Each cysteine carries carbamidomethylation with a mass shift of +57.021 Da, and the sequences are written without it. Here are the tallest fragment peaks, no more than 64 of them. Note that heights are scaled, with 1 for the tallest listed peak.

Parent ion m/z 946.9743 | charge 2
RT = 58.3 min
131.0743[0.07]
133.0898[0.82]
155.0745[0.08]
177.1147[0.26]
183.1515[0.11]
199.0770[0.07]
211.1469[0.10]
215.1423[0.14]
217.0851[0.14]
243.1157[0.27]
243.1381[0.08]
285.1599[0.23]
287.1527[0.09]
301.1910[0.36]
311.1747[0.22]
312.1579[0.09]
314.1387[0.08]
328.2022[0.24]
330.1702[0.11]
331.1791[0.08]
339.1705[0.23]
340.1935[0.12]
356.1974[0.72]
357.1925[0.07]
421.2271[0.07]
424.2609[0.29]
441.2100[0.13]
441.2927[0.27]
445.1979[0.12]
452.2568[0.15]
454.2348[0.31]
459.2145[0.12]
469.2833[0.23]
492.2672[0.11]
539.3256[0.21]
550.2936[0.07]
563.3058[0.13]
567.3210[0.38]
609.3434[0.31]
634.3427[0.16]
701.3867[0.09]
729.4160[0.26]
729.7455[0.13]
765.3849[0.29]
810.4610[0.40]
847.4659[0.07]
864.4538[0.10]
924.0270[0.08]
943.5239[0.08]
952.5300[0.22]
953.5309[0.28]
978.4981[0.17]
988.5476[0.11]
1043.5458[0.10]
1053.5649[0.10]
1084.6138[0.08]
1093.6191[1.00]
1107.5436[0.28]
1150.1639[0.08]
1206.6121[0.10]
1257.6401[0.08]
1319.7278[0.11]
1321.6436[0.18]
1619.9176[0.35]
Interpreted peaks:
ion	m/z
y3 +M[Oxidation]VR	421.2271
y4 +A	492.2672
y5 +A	563.3058
y6 +A	634.3427
y7 +M	765.3849
y8 +V	864.4538
y9 +N	978.4981
y10 +E	1107.5436
y11 +V	1206.6121
y12 +D	1321.6436
b2 +EI	243.1381
b3 +S	330.1702
b4 +E	459.2145
y7-64	701.3867
y10-64	1043.5458
y12-64	1257.6401
b3-18	312.1579
a2	215.1423
Rank 1: EISELDVENVMAAAM[Oxidation]VR - firm
PTMs: oxidation on M15 | Elemental formula: C78H133N21O29S2 | Error: +16.9 ppm | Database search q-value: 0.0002 | Species: Carnobacterium divergens | Observed mass: 1891.934 Da

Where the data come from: Sample conditions: material: bacterial cells; medium: meat simulation medium; time: exponential growth phase. Peptides were generated by digestion with trypsin. Which instrument and fragmentation? Q Exactive HF-X and HCD.